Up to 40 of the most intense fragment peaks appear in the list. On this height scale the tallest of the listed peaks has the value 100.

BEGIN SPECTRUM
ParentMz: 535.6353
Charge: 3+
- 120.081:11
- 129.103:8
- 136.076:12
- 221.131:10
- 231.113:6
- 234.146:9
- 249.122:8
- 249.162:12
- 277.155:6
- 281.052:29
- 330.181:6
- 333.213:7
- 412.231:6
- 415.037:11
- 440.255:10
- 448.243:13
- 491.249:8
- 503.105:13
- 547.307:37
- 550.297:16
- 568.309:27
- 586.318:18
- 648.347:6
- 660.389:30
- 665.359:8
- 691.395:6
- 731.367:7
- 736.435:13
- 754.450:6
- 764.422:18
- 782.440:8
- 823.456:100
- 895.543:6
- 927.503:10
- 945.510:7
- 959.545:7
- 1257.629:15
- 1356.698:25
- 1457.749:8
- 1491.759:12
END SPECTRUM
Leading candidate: ETVKQPVYIVDVSK
Probability: 99%
Cleavages seen: 7 of 13; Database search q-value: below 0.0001; Neutral mass: 1603.884 Da; Stretches of unproven order: E1-Q5, P6-V7, S13-K14
What each peak is: y1-H2O at 129.103; imm. Y at 136.076; y2 at 234.146; int. YI-CO at 249.162; int. YI at 277.155; y3 at 333.213; y7²⁺ at 412.231; b4-H2O at 440.255; y4 at 448.243; int. YIVD at 491.249; y5 at 547.307; b5-H2O at 568.309; b5 at 586.318; y6 at 660.389; b6-H2O at 665.359; a7 at 754.450; b7-H2O at 764.422; b7 at 782.440; y7 at 823.456; b8-H2O at 927.503; b8 at 945.510

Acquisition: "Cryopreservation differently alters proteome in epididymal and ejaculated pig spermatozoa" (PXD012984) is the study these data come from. Taxonomy: Sus scrofa domesticus. The study compares the proteome of fresh and frozen-thawed boar spermatozoa taken from the cauda epididymis and from the ejaculate of the same boars, which differ in how well they survive freezing. Four sperm sources (fresh and frozen-thawed, epididymal and ejaculated) were quantified by SWATH with three technical replicates each. Sample conditions: material: spermatozoa. Digestion was done with trypsin. MS/MS acquired on TripleTOF 5600.